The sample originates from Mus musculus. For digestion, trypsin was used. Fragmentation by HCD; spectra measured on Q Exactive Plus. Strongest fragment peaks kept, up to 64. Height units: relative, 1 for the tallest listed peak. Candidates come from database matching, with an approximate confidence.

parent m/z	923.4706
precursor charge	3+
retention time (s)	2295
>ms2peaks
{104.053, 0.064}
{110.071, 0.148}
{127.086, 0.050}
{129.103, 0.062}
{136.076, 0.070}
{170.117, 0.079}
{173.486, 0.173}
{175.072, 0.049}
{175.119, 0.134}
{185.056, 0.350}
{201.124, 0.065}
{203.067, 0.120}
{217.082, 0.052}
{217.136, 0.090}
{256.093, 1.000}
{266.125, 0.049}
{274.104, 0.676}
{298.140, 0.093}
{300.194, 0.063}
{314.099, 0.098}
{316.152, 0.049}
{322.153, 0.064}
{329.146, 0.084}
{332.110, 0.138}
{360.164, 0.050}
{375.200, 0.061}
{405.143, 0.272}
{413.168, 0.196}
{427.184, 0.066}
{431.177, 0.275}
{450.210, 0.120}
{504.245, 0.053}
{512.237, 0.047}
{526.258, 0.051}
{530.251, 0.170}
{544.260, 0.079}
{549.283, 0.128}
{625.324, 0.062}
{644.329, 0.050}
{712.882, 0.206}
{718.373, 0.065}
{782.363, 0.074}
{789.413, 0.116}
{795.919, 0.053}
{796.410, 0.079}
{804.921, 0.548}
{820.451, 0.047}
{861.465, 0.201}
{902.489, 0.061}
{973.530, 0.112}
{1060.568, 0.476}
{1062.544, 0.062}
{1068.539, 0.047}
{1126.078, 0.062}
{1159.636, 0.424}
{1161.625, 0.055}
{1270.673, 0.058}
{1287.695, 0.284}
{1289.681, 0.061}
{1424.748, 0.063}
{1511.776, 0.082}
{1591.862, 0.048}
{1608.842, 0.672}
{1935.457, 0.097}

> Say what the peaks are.
M immonium (104.053), H immonium (110.071), a_2 (175.072), y_1 (175.119), b_2-H2O (185.056), internal-TV (201.124), b_2 (203.067), internal-DT (217.082), b_3-H2O (256.093), internal-HQ (266.125), b_3 (274.104), internal-DTV-H2O (298.140), internal-TVV (300.194), internal-DDT-H2O (314.099), internal-DTV (316.152), internal-PSH (322.153), internal-DDT (332.110), y_3 (375.200), b_4 (405.143), internal-DDTV (431.177), internal-PSHQ (450.210), y_4 (504.245), internal-K(hib)EAE (544.260), internal-PSHQV (549.283), y_12++ (712.882), y_5 (718.373), y_6 (789.413), y_14-H2O++ (795.919), y_14-NH3++ (796.410), y_14++ (804.921), y_15++ (861.465), y_7 (902.489), y_8 (973.530), y_9 (1060.568), y_20++ (1126.078), y_10 (1159.636), y_11-NH3 (1270.673), y_11 (1287.695), y_12 (1424.748), y_13 (1511.776), y_14 (1608.842)

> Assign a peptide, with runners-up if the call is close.
DSAMIDDTVVIPSHQVSALAK(hib)EAER
Posterior probability: 0.90
Other contenders: nothing close

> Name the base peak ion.
Ion: b_3-H2O. m/z: 256.093. Corresponds to the first 3 residues (DSA), charge 1+ after loss of water.